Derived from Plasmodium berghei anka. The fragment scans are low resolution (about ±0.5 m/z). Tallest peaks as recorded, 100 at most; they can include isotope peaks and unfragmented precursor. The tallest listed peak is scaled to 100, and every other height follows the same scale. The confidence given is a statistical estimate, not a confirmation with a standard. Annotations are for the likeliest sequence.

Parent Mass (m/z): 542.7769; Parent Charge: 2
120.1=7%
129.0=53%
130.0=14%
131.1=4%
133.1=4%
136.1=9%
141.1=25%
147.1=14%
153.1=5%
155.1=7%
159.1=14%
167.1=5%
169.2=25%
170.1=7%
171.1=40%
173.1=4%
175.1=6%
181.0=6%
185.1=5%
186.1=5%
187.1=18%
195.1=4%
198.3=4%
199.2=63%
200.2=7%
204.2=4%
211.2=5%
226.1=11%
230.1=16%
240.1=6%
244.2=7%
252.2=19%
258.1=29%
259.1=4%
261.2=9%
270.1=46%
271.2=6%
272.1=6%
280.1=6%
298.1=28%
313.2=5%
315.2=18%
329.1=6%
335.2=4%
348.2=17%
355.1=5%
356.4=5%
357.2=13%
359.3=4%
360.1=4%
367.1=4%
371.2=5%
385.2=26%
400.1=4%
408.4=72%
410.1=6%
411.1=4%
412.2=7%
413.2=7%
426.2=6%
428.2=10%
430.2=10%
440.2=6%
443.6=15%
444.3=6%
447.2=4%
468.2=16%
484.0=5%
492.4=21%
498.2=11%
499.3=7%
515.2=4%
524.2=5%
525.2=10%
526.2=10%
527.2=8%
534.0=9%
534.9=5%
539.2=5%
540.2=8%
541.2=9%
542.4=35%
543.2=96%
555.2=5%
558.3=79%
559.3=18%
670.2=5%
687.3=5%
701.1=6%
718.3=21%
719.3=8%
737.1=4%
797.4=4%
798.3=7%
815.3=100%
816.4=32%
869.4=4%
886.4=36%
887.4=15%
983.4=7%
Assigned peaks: 147.1 (y1 +K), 261.2 (y2 +N), 348.2 (y3 +S), 558.3 (y5 +PL), 718.3 (y6 +C(+57.02)), 815.3 (y7 +P), 408.4 (y7²⁺), 886.4 (y8 +A), 983.4 (y9 +P), 492.4 (y9²⁺), 199.2 (b2 +TP), 270.1 (b3 +A), 527.2 (b5 +PC(+57.02)), 129.0 (y1-H2O), 244.2 (y2-NH3), 444.3 (y4-NH3), 540.2 (y5-H2O), 797.4 (y7-H2O), 798.3 (y7-NH3), 869.4 (y8-NH3), 181.0 (b2-H2O), 252.2 (b3-H2O), 171.1 (a2), 534.0 (parent-H2O²⁺), 559.3 (y5 13C), 816.4 (y7 13C), 887.4 (y8 13C)
Match: TPAPC(+57.02)PLSNK 0.99
Modified residues: carbamidomethylation on C5
Precursor error: +0.9 ppm